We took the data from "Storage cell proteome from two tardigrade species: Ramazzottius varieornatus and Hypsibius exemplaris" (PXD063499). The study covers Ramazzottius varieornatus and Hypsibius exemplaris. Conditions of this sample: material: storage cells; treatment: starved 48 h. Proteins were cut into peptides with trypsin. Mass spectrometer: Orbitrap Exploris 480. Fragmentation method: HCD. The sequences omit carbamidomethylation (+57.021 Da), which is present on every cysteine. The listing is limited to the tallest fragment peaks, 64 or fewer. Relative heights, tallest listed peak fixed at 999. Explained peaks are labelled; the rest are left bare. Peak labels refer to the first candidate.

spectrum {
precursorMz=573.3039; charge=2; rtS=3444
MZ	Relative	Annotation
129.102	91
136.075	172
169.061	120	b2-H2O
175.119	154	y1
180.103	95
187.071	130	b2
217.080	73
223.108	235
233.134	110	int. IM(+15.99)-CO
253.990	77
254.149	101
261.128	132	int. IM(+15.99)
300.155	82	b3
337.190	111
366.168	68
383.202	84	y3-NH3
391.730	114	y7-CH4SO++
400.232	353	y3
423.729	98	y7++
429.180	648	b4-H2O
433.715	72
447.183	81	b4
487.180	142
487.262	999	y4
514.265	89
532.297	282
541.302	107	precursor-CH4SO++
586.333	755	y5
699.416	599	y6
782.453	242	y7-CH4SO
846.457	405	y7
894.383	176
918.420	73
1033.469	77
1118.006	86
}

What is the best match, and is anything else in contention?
{"EGIM(+15.99)LVSPQR": "99%"}